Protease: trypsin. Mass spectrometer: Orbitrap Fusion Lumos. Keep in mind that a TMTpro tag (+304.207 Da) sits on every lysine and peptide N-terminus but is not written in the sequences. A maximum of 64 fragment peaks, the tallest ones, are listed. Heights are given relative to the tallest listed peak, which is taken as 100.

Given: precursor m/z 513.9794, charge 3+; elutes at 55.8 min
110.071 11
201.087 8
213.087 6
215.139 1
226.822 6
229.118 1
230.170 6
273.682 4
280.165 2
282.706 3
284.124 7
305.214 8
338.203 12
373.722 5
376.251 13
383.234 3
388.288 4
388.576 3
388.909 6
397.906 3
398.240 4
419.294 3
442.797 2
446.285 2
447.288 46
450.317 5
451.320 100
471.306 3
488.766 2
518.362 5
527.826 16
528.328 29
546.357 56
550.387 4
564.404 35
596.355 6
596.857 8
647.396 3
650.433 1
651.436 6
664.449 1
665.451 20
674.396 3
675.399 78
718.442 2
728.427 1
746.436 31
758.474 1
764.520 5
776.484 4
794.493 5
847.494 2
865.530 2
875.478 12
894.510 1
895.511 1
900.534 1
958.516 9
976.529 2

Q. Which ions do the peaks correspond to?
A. y1 +K 451.320 | y2 +L 564.404 | y2++ 282.706 | y3 +T 665.451 | y4 +E 794.493 | y5 +A 865.530 | b1 +A 376.251 | b2 +A 447.288 | b3 +V 546.357 | b4 +E 675.399 | b5 +A 746.436 | b6 +E 875.478 | b7 +T 976.529 | y4-H2O 776.484 | b5-H2O 728.427 | b7-H2O 958.516 | a2 419.294 | a3 518.362 | a5 718.442 | internal EA 201.087 | internal TL 215.139 | internal VE 229.118 | intact tag 305.214

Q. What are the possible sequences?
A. AAVEAETLK, probability 99%

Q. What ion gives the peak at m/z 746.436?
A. The ion observed at m/z 746.436 is b5. It represents the first 5 residues (AAVEA), charge 1+.